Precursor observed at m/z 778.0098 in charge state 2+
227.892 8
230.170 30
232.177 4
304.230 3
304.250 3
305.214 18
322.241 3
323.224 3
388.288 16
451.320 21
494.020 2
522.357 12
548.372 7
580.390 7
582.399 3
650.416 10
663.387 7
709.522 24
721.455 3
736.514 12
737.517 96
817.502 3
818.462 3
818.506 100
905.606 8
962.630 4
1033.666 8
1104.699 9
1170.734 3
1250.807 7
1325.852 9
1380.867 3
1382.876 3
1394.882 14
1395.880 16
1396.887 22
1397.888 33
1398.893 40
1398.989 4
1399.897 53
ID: [+304.2071]-K[+304.2071]PAGAAK[+304.2071]
Posterior probability: 99%
Next best: none in contention
Monoisotopic mass: 1554.0075 Da
Mass error: -1.6 ppm
Observed mass: 1554.005 Da
Fragment matches: y1+ +K[+304.2071] = 451.320, y2+ +A = 522.357, y4+ +GA = 650.416, y5+ +A = 721.455, y6+ +P = 818.506, b1+ +[+304.2071]-K[+304.2071] = 737.517, b3+ +PA = 905.606, b4+ +G = 962.630, b5+ +A = 1033.666, b6+ +A = 1104.699, a1+ = 709.522, cleaved tag = 305.214

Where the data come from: Taxonomy: Mus musculus. The sample: strain: C57BL/6J; material: embryonic heart ventricle; time: embryonic day 15.5; multiplexed genotypes: wild type and homozygous Actn2 p.Met228Thr (6 each). The digesting enzyme was trypsin. Analysis was carried out on Q Exactive HF.